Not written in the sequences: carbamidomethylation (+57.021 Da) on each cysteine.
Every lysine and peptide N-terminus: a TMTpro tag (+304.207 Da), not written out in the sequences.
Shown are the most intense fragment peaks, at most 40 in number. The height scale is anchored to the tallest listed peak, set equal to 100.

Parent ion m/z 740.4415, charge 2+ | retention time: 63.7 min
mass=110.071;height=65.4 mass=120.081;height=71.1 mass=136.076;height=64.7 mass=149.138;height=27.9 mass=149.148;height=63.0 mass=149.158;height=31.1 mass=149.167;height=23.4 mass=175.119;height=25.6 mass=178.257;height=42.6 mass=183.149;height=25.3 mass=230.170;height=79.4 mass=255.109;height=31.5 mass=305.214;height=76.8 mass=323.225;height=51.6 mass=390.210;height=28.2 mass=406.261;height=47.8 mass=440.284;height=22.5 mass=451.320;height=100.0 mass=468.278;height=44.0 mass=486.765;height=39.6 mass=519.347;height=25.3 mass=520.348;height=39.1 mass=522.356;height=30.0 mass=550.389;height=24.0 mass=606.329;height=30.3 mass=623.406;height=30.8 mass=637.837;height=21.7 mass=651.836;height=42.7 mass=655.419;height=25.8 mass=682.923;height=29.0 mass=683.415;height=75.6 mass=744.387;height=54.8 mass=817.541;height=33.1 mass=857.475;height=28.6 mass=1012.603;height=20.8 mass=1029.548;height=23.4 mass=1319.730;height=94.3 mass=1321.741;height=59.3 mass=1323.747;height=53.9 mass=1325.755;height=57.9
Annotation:
- immonium F, 120.081
- immonium Y, 136.076
- intact tag, 305.214
- a1, 440.284
- y1, 451.320
- b1, 468.278
- y2, 522.356
- y3, 623.406
- b3, 744.387
- b4, 857.475
- y6, 1012.603
- b6, 1029.548
Peptide candidates: {"YFEITAK": 0.99}
Modified residues: only the fixed ones
Precursor mass error: +3.7 ppm
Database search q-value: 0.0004
Taxon: Mus musculus
Residues the ladder does not order: F2-E3

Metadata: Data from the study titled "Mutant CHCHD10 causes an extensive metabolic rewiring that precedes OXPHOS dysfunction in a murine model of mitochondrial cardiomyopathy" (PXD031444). The sample material stems from Mus musculus. Enzymatic digestion was performed using trypsin. Spectra were acquired by HCD fragmentation; the instrument was Orbitrap Fusion Lumos.